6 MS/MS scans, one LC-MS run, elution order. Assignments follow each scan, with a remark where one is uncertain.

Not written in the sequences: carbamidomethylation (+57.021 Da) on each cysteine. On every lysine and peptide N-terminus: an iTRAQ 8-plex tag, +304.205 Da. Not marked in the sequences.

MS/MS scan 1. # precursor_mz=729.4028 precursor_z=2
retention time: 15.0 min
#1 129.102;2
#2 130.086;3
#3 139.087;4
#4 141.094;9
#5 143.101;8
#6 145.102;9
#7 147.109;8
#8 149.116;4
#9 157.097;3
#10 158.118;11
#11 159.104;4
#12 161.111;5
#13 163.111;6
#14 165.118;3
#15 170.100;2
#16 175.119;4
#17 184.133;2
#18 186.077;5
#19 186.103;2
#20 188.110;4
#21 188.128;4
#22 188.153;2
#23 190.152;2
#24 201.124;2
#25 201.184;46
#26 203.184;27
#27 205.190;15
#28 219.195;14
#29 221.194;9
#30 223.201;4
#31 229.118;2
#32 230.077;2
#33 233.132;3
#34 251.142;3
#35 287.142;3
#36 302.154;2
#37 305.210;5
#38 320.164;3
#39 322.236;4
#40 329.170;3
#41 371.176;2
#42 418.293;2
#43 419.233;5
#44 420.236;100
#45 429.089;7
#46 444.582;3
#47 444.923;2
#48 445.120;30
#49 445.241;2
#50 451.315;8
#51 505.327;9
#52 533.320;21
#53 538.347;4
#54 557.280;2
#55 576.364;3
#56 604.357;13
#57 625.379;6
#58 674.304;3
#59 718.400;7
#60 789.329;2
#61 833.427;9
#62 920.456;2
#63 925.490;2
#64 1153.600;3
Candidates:
1. DLANN[Deamidated]SSK (confidence 98%)
Modifications: deamidation on N5 | Molecular formula: C47[13C]14H104N16[15N]2O22 | Theoretical neutral mass: 1456.7983 Da | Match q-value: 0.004 | Protein match: Trifunctional enzyme subunit alpha, mitochondrial (Hadha, Q64428)
Assignments: cleaved tag 305.210, b1+ 420.236, y1+ 451.315, a2+ 505.327, b2+ 533.320, y2+ 538.347, a3+ 576.364, b3+ 604.357, y3+ 625.379, b4+ 718.400, b5+ 833.427, b6+ 920.456, y6+ 925.490

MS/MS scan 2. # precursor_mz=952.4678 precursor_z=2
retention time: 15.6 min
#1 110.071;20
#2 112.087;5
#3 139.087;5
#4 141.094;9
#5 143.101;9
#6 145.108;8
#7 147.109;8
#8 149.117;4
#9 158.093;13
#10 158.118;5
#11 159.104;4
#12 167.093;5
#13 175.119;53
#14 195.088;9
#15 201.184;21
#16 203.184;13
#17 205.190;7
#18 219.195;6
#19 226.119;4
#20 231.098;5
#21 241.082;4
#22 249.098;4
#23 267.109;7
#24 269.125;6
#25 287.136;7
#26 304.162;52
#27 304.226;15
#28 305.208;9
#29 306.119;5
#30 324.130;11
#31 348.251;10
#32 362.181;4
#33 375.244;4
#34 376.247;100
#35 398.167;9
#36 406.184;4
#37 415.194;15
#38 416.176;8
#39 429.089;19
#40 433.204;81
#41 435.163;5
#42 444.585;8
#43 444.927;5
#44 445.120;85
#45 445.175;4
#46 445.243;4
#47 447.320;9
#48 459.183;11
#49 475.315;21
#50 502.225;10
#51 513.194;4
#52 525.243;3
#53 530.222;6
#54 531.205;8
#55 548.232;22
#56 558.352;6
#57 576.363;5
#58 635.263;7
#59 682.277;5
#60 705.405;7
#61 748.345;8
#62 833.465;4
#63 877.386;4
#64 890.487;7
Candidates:
1. AVTEQGHELSN[Deamidated]EER (confidence 99%)
Modifications: deamidation on N11 | Molecular formula: C71[13C]7H126N23[15N]O31 | Theoretical neutral mass: 1902.9226 Da | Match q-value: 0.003 | Protein match: 14-3-3 protein beta/alpha (Ywhab, P35213)
Assignments: immonium H 110.071, immonium R-NH3 112.087, y1-NH3+ 158.093, int(GH-CO) 167.093, y1+ 175.119, int(GH) 195.088, int(TE) 231.098, int(HE-H2O) 249.098, int(HE) 267.109, y2-NH3+ 287.136, y2+ 304.162, cleaved tag 305.208, int(GHE-H2O) 306.119, int(GHE) 324.130, a1+ 348.251, b1+ 376.247, y3-H2O+ 415.194, y3-NH3+ 416.176, y3+ 433.204, a2+ 447.320, b2+ 475.315, y4-H2O+ 530.222, y4-NH3+ 531.205, y4+ 548.232, b3-H2O+ 558.352, b3+ 576.363, y5+ 635.263, b4+ 705.405, y6+ 748.345, b5+ 833.465, y7+ 877.386, b6+ 890.487

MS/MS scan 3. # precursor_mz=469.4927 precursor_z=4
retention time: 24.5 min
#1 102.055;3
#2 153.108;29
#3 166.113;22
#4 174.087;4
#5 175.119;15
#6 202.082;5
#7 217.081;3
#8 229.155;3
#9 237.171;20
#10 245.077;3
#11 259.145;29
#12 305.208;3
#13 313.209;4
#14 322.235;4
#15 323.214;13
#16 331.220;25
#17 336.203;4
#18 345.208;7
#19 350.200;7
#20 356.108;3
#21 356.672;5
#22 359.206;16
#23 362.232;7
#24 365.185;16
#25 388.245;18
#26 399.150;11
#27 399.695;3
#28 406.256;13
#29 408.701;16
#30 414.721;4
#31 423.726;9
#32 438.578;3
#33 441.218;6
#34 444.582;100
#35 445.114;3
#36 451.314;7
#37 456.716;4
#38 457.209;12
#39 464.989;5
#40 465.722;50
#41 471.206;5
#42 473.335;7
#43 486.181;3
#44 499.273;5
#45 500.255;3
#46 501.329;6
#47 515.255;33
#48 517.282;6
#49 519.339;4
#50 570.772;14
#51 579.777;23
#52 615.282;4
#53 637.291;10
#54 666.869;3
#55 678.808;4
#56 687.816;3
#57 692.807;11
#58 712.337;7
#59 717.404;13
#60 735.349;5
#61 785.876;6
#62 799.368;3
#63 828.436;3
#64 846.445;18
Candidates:
1. TLT[Dehydrated]DEVNSPDADRR (confidence 70%)
2. TLTD[Dehydrated]EVNSPDADRR (confidence 10%)
3. T[Dehydrated]LTDEVNSPDADRR (confidence 5%)
4. other (confidence 15%)
Assignments (best match): immonium E 102.055, y2++ 166.113, int(NS-CO) 174.087, y1+ 175.119, int(NS) 202.082, int(DE-CO) 217.081, int(DE) 245.077, y4++ 259.145, cleaved tag 305.208, y2-H2O+ 313.209, y2+ 331.220, y6-NH3++ 356.672, y6++ 365.185, int(PDAD) 399.150, y7-H2O++ 399.695, b1+ 406.256, y7++ 408.701, y8-H2O++ 456.716, y8-NH3++ 457.209, parent-H2O++++ 464.989, y8++ 465.722, y4-H2O+ 499.273, y4-NH3+ 500.255, b2-H2O+ 501.329, y9++ 515.255, y4+ 517.282, b2+ 519.339, y10-H2O++ 570.772, y10++ 579.777, y5-NH3+ 615.282, y11++ 637.291, y12++ 678.808, y6-NH3+ 712.337, b4+ 717.404, y13++ 735.349, y7-NH3+ 799.368, b5-H2O+ 828.436, b5+ 846.445

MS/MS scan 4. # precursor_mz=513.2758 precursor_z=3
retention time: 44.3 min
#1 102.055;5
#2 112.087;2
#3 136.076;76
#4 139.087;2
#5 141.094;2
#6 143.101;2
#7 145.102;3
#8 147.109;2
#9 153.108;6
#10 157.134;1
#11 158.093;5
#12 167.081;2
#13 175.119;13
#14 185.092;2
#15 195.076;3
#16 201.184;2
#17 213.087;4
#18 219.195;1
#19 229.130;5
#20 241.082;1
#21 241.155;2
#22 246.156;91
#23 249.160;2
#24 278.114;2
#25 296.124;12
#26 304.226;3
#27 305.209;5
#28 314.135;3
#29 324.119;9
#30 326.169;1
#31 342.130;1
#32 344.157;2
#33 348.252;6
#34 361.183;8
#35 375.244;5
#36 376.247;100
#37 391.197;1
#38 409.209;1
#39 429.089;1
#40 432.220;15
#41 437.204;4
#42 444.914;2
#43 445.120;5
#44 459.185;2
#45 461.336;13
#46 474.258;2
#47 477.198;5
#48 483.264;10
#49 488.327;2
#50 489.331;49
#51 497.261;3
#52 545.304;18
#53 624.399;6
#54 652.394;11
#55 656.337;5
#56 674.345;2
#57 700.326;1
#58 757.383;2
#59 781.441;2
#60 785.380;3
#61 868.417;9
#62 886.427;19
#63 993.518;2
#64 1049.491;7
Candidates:
1. ALYET[Dehydrated]ELADAR (confidence 80%)
2. ALYETE[Dehydrated]LADAR (confidence 5%)
Assignments (best match): immonium E 102.055, immonium R-NH3 112.087, immonium Y 136.076, y1-NH3+ 158.093, y1+ 175.119, int(ET[Dehydrated]-CO) 185.092, int(ET[Dehydrated]-H2O) 195.076, int(ET[Dehydrated]) 213.087, y2-NH3+ 229.130, y2+ 246.156, cleaved tag 305.209, int(ET[Dehydrated]E-H2O) 324.119, int(T[Dehydrated]EL) 326.169, int(ET[Dehydrated]E) 342.130, y3-NH3+ 344.157, a1+ 348.252, y3+ 361.183, b1+ 376.247, y4+ 432.220, a2+ 461.336, b2+ 489.331, y5+ 545.304, a3+ 624.399, b3+ 652.394, y6-H2O+ 656.337, y6+ 674.345, y7+ 757.383, b4+ 781.441, y8-H2O+ 868.417, y8+ 886.427, b6+ 993.518, y9+ 1049.491

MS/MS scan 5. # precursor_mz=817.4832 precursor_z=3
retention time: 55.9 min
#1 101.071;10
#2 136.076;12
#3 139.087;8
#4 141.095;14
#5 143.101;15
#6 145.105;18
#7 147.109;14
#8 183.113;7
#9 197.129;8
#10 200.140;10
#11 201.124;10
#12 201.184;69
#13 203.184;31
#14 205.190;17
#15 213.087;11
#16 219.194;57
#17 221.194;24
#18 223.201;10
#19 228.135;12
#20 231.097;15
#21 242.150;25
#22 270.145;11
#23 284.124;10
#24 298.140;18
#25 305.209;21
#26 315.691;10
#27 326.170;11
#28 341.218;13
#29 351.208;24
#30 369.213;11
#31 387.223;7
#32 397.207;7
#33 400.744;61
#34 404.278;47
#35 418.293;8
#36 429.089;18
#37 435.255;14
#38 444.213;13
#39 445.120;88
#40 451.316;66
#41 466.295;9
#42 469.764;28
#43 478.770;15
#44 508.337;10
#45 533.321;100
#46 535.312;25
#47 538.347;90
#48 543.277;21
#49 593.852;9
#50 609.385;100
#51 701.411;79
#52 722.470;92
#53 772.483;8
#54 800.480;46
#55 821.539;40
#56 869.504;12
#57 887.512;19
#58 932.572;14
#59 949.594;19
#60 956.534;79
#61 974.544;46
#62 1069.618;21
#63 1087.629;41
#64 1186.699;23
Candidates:
1. VEPAVSSIVN[Deamidated]SIQVLASK (confidence 85%)
2. other (confidence 15%)
Modifications: deamidation on N10 | Molecular formula: C95[13C]14H188N26[15N]2O34 | Theoretical neutral mass: 2449.4253 Da
Assignments: immonium Q 101.071, int(SI-H2O) 183.113, int(QV-CO) 200.140, int(SI) 201.124, int(QV) 228.135, int(IQ) 242.150, int(EPA) 298.140, cleaved tag 305.209, int(IQV) 341.218, int(VSSI) 387.223, int(EPAV) 397.207, b1+ 404.278, int(N[Deamidated]SIQ) 444.213, y1+ 451.316, y6-H2O++ 466.295, b2+ 533.321, y2+ 538.347, y3+ 609.385, b4+ 701.411, y4+ 722.470, a5+ 772.483, b5+ 800.480, y5+ 821.539, b6-H2O+ 869.504, b6+ 887.512, y6-NH3+ 932.572, y6+ 949.594, b7-H2O+ 956.534, b7+ 974.544, b8-H2O+ 1069.618, b8+ 1087.629, b9+ 1186.699

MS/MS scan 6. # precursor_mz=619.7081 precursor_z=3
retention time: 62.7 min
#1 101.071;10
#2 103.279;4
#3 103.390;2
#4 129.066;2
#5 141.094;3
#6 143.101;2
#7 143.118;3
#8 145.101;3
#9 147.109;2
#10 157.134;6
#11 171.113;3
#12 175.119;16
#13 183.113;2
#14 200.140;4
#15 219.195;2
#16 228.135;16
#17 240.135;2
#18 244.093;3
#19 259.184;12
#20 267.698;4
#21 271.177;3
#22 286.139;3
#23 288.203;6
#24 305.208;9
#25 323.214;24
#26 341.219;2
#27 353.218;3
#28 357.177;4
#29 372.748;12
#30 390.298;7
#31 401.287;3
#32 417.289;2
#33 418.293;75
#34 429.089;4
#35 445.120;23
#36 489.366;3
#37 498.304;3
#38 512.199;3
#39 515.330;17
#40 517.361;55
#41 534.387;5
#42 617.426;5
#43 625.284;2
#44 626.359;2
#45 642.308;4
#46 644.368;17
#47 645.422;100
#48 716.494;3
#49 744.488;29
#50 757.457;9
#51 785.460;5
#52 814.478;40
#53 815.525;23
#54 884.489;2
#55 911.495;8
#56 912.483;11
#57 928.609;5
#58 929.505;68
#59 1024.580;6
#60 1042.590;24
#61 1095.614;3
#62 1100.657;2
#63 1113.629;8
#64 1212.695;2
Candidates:
1. IVQVALN[Deamidated]GLENILR (confidence 99%)
Modifications: deamidation on N7 | Molecular formula: C76[13C]7H145N22[15N]O24 | Theoretical neutral mass: 1856.1038 Da
Assignments: immonium Q 101.071, int(VA-CO) 143.118, int(VA) 171.113, y1+ 175.119, int(VQ-CO) 200.140, int(VQ) 228.135, int(EN) 244.093, y2-NH3+ 271.177, int(LN[Deamidated]G) 286.139, y2+ 288.203, cleaved tag 305.208, int(NIL) 341.219, int(LEN) 357.177, a1+ 390.298, y3+ 401.287, b1+ 418.293, a2+ 489.366, y4-NH3+ 498.304, y4+ 515.330, b2+ 517.361, a3+ 617.426, y5-H2O+ 626.359, y5+ 644.368, b3+ 645.422, a4+ 716.494, b4+ 744.488, y6+ 757.457, y7+ 814.478, b5+ 815.525, y8-H2O+ 911.495, y8-NH3+ 912.483, b6+ 928.609, y8+ 929.505, y9-H2O+ 1024.580, y9+ 1042.590, y10-H2O+ 1095.614, b8+ 1100.657, y10+ 1113.629, y11+ 1212.695

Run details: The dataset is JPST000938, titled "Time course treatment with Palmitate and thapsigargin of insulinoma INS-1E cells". This sample is of Rattus rattus origin. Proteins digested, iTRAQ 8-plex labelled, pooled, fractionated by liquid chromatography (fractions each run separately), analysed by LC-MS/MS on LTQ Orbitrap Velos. Conditions of this sample: material: INS-1E insulinoma cells; strain: INS-1E. The digest was prepared with trypsin. The spectra come from LTQ Orbitrap Velos, and fragmentation was by HCD.